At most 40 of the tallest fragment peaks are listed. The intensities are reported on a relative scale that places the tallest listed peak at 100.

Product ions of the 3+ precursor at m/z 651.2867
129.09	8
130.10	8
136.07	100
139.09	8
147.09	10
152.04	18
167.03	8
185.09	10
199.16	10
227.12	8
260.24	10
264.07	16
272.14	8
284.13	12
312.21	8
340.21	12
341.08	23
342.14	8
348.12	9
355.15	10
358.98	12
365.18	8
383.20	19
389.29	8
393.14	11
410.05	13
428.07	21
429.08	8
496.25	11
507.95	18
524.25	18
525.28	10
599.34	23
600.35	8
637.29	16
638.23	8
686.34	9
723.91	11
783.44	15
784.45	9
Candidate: S[Phospho]PPEMLESDCPSPLELK, probability 0.60; SPPEMLES[Phospho]DCPSPLELK, probability 0.40
Source protein: Dual specificity calcium/calmodulin-dependent 3',5'-cyclic nucleotide phosphodiesterase 1B (Pde1b, Q01065)
Organism: Mus musculus
Precursor neutral mass: 1950.838 Da
Annotated peaks, assuming the first:
y(5): 599.34
b(5)-H3PO4: 524.25
b(6)-H3PO4: 637.29
b(3)-H3PO4: 264.07
y(7): 783.44
b(4)-H3PO4: 393.14
y(1): 147.09
y(2): 260.24
y(7) isotope: 784.45
y(6): 686.34
b(6)-H3PO4 isotope: 638.23
y(5) isotope: 600.35
y(1)-NH3: 130.10
y(1)-H2O: 129.09
y(3): 389.29
b(2)-H3PO4: 167.03

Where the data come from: Taxonomy: Mus musculus. Acquisition was done on Orbitrap Fusion Lumos. The fragment scans are low resolution (about ±0.5 m/z).